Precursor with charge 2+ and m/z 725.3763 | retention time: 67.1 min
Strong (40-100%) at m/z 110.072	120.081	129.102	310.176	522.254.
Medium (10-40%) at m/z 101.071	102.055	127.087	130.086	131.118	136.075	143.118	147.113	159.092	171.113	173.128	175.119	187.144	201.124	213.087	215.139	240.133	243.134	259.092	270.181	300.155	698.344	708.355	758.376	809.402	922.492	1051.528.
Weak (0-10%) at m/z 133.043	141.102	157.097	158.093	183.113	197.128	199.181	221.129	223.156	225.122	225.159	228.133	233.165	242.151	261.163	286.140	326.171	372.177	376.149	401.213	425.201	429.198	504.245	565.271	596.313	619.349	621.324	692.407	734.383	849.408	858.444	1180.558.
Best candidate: VGLEELTSVPDYK [99%]
Modified residues: none
Chemical formula: C65H104N14O23
Monoisotopic mass: 1448.7399 Da
Error: -1.3 ppm
Backbone bonds with an ion: 11 of 12
Observed mass: 1448.738 Da
Interpreted peaks:
522.254 y4
129.102 a2
310.176 y2
136.075 Imm-Y
809.402 y7
147.113 y1
215.139 internal-LT
922.492 y8
102.055 Imm-E
213.087 internal-PD
171.113 internal-GL
143.118 internal-GL-CO
243.134 internal-LE
1051.528 y9
708.355 y6
270.181 b3
187.144 internal-LT-CO
259.092 internal-EE
300.155 internal-GLE
130.086 y1-NH3
372.177 internal-LEE
157.097 b2
621.324 y5
429.198 internal-GLEE
376.149 internal-PDY
225.122 internal-LE-H2O
197.128 internal-VP
504.245 y4-H2O
425.201 y3

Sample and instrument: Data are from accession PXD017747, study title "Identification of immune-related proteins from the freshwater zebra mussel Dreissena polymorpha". Origin (species): Dreissena polymorpha. Proteins were digested with trypsin. Data were collected on Q Exactive HF.